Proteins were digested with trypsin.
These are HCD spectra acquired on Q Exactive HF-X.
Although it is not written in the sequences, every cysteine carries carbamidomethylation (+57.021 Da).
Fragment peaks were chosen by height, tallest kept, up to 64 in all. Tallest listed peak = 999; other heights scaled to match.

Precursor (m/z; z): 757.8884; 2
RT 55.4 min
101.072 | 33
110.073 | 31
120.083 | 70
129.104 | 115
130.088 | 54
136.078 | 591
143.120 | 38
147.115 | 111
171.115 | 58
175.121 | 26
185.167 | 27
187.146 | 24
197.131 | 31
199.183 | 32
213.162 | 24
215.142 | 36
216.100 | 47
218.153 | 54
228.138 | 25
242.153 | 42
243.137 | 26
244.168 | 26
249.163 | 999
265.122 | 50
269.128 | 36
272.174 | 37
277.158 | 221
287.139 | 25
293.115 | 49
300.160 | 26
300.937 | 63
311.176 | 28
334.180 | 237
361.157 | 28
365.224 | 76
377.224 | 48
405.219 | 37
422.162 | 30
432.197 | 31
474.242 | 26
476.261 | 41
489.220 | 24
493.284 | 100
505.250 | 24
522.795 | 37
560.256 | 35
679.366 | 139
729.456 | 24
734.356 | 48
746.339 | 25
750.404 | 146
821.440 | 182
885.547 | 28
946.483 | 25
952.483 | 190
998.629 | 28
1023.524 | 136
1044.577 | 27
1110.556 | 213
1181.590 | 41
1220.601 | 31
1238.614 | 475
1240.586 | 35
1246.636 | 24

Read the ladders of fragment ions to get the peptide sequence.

The neutral mass calculated from the precursor m/z 757.8884 and charge 2+ is 1513.762 Da.

The y ladder begins at 19.018 (water plus a proton) and is read from the C-terminus:
y1 147.115: +128.097 = K
y2 218.153: +71.038 = A
y3 365.224: +147.071 = F
y4 493.284: +128.060 = Q
y5 679.366: +186.082 = W
y6 750.404: +71.038 = A
y7 821.440: +71.036 = A
y8 952.483: +131.043 = M
y9 1023.524: +71.041 = A
y10 1110.556: +87.032 = S
y11 1181.590: +71.034 = A
y12 1238.614: +57.024 = G
From the final y ion to the full peptide (MH+): 276.16 = a mass that would fit L/I + Y

b-ion ladder, read starting at the N-terminus, from a single proton (1.007):
b2 277.158: +276.151 = a mass that would fit L/I + Y
b3 334.180: +57.022 = G
b4 405.219: +71.039 = A

Reading, N- to C-terminus: [276.151]GASAMAAWQFAK (unresolved stretches are given as masses).

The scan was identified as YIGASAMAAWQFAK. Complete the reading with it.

276.151 = YI (calculated 276.147)
Peptide mass: 1513.739 Da (calculated).

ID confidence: very strong, 99%
Fragment matches:
147.12 → y1
218.15 → y2
365.22 → y3
493.28 → y4
679.37 → y5
750.40 → y6
821.44 → y7
952.48 → y8
1023.52 → y9
1110.56 → y10
1181.59 → y11
1238.61 → y12
277.16 → b2
334.18 → b3
405.22 → b4
129.10 → y1-H2O
130.09 → y1-NH3
476.26 → y4-NH3
1220.60 → y12-H2O
474.24 → b5-H2O
249.16 → a2
377.22 → a4
143.12 → internal IG-CO
171.12 → internal IG
216.10 → internal GAS
242.15 → internal IGA
287.14 → internal GASA
361.16 → internal ASAM
101.07 → Q immonium
120.08 → F immonium
136.08 → Y immonium